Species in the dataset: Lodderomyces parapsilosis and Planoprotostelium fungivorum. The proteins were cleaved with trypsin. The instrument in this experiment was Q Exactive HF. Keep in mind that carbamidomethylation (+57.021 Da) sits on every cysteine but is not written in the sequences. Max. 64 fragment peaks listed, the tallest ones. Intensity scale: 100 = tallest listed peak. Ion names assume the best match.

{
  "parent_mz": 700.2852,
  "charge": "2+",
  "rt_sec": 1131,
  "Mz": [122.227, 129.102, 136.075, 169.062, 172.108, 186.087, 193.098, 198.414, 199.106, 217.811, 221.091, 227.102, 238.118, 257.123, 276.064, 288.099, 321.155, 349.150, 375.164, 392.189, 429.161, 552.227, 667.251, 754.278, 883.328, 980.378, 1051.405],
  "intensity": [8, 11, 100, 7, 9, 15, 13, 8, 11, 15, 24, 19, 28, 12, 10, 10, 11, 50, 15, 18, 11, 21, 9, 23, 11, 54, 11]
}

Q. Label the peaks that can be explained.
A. 129.102 y(1)-H2O | 136.075 imm(Y) | 186.087 internal-GQ | 193.098 a(2) | 199.106 internal-PE-CO | 221.091 b(2) | 227.102 internal-PE | 257.123 internal-GQA | 276.064 internal-DC | 321.155 a(3) | 349.150 b(3) | 375.164 y(3)-NH3 | 392.189 y(3) | 429.161 internal-PESD | 552.227 y(4) | 667.251 y(5) | 754.278 y(6) | 883.328 y(7) | 980.378 y(8) | 1051.405 y(9)

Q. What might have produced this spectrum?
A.
1. YGQAPESDCNMK [99%]

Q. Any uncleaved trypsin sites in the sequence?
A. None were missed.

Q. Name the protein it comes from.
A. WSC domain-containing protein (PROFUN_09268, A0A2P6NKU7, Planoprotostelium fungivorum), residues 257 to 268.

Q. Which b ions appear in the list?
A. b2 and b3.